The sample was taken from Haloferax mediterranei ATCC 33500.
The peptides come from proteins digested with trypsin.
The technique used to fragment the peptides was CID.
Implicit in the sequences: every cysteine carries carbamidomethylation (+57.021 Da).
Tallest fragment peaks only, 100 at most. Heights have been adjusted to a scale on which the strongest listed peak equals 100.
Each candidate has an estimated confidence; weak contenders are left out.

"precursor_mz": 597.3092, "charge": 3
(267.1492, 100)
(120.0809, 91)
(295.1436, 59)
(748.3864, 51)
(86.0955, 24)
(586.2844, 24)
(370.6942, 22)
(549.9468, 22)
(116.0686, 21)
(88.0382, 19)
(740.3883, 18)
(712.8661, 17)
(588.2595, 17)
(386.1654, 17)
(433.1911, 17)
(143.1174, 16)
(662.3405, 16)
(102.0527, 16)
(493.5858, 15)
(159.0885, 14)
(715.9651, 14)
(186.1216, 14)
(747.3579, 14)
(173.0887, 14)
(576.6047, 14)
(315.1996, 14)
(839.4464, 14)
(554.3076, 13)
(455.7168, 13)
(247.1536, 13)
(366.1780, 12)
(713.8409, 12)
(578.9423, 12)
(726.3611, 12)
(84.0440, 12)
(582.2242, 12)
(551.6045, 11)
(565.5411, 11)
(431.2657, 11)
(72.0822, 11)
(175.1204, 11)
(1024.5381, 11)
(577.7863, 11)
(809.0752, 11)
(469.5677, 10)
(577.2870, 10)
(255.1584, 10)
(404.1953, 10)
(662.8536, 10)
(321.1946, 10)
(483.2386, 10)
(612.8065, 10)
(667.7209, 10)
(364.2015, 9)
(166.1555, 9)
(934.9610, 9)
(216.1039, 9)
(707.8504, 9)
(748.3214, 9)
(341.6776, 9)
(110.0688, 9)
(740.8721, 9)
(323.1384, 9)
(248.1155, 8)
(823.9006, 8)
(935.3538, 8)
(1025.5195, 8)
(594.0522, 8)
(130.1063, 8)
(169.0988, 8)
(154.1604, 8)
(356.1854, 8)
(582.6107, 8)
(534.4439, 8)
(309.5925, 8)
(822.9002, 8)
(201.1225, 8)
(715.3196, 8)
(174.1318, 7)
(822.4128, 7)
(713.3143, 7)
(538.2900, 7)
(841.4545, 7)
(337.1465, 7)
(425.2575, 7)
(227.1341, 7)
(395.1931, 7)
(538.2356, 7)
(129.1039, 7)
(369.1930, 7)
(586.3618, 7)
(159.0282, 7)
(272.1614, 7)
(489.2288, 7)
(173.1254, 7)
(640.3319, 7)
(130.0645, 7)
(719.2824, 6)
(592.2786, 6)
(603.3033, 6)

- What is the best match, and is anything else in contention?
  FFATVAENAVWEHLR
Estimated confidence: high, 99%

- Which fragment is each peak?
  72.0822 imm. V | 84.0440 imm. E-H2O | 86.0955 imm. L/I | 110.0688 imm. H | 120.0809 imm. F | 175.1204 y1 | 267.1492 a2 | 272.1614 int ATV | 295.1436 b2 | 366.1780 b3 | 370.6942 y5++ | 386.1654 int AENA | 425.2575 y3 | 554.3076 y4 | 577.2870 y9++ | 577.7863 y9++ 13C | 612.8065 y10++ | 662.3405 y11++ | 712.8661 y12++ | 740.3883 y5 | 748.3864 y13++ | 822.4128 y6-NH3 | 839.4464 y6 | 1024.5381 y8